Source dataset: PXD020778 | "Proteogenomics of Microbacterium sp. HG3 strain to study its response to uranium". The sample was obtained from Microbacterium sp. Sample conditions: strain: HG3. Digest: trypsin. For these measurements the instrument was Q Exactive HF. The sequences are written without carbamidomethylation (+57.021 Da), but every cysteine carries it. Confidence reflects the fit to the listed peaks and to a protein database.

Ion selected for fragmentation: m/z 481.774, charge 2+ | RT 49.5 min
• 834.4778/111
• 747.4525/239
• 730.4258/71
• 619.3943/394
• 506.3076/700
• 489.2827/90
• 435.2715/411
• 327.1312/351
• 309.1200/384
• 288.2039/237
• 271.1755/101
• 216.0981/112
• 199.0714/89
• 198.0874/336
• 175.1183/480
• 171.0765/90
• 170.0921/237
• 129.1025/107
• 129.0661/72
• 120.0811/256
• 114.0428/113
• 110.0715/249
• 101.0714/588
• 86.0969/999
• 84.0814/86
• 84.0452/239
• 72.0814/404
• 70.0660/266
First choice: QSQLAFLR (prob. 0.99)
Mods: none
Explained intensity: 74%
Observed mass: 961.533 Da
Residues the ladder does not order: none
Fragment annotation: L/I immonium (86.10), y4 (506.31), a1 (101.07), y1 (175.12), y3 (435.27), y5 (619.39), b3-NH3 (327.13), b2-H2O (198.09), F immonium (120.08), Q-NH3 immonium (84.05), y6 (747.45), y2 (288.20), b2 (216.10), y7 (834.48), y2-NH3 (271.18), y4-NH3 (489.28), b2-NH3 (199.07), y6-NH3 (730.43)